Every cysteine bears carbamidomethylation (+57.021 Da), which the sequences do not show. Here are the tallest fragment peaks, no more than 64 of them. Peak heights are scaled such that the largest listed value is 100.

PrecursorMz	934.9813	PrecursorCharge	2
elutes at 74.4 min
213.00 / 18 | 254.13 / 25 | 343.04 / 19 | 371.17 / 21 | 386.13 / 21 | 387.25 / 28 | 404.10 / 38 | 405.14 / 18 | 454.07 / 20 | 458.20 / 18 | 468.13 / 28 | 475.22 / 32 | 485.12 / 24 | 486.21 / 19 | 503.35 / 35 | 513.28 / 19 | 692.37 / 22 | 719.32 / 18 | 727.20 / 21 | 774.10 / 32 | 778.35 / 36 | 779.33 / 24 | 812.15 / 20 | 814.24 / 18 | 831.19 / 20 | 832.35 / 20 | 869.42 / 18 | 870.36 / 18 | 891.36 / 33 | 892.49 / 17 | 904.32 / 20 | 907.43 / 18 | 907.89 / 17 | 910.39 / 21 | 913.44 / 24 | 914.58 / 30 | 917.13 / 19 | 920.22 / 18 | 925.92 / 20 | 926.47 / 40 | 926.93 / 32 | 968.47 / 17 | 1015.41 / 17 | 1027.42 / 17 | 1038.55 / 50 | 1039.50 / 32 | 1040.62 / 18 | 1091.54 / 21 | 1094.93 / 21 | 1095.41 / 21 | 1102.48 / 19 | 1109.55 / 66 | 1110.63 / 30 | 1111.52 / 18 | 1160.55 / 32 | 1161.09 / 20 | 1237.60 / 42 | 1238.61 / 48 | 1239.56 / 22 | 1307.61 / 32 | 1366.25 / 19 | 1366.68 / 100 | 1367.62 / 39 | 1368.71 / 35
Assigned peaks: y4+ 475.22 | y7+ +TMA 778.35 | y8+ +L 891.36 | y9+ +F 1038.55 | y10+ +A 1109.55 | y11+ +Q 1237.60 | y12+ +E 1366.68 | b4+ 404.10 | b5+ +V 503.35 | b8+ +EQA 831.19 | y3-NH3+ 371.17 | y4-NH3+ 458.20 | b4-H2O+ 386.13 | b4-NH3+ 387.25 | b5-H2O+ 485.12 | b8-NH3+ 814.24 | b10+ or y10-H2O+ 1091.54 | p-H2O++ 925.92 | p-NH3++ 926.93 | y8+ iso1 892.49 | y9+ iso1 1039.50 | y10+ iso1 1110.63 | y12+ iso1 1367.62
Putative peptide: TSTNVEQAFLTMASQIK
Confidence: very high, 99%
Other possibilities: none
Molecular formula: C80H133N21O28S; Calculated mass: 1867.9350 Da; Explained intensity: 46%; Order not fixed by the main ion series: T1-N4, T11-A13, S14-K17

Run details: The sample: organism: marine plankton community; material: filtered near-surface seawater particles. Proteins were proteolysed with trypsin. MS instrument: Orbitrap Fusion | fragmentation: HCD. Fragment masses are of low resolution, good to about 0.5 m/z.